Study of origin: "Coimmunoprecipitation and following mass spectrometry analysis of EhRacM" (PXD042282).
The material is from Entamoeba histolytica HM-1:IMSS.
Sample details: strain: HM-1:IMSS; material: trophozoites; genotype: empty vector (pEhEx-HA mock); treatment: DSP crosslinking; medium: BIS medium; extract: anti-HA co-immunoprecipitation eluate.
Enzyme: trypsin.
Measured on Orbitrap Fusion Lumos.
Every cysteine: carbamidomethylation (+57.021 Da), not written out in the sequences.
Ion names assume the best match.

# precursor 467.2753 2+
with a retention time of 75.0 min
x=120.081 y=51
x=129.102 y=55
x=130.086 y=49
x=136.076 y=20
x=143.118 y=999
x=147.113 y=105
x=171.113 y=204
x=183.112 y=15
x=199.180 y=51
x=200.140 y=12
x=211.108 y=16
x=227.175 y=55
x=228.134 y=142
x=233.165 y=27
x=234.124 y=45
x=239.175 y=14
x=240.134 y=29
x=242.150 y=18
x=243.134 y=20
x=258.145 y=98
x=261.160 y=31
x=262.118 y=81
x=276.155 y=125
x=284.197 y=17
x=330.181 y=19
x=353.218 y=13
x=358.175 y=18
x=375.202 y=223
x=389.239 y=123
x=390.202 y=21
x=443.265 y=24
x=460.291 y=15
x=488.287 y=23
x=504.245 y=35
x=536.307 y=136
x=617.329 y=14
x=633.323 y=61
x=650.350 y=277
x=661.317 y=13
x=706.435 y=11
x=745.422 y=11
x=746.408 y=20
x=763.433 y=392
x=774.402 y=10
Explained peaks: 120.08 is imm F; 129.10 is y1-H2O; 130.09 is y1-NH3; 143.12 is a2; 147.11 is y1; 171.11 is b2; 199.18 is internal LL-CO; 200.14 is internal LN-CO; 227.18 is internal LL; 228.13 is internal LN; 233.17 is internal FL-CO; 234.12 is internal NF-CO; 243.13 is internal LE; 258.15 is y2-H2O; 261.16 is internal FL; 262.12 is internal NF; 276.16 is y2; 284.20 is b3; 375.20 is internal LNF; 389.24 is y3; 390.20 is internal FLE; 488.29 is internal LLNF; 504.25 is internal NFLE; 536.31 is y4; 633.32 is y5-NH3; 650.35 is y5; 745.42 is y6-H2O; 746.41 is y6-NH3; 763.43 is y6
Match: GLLNFLEK
Confidence in the match: very high, 99%
Modified residues: none; Matched intensity: 93%; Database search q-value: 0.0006; Precursor neutral mass: 932.536 Da; Order not shown by the fragments: G1-L2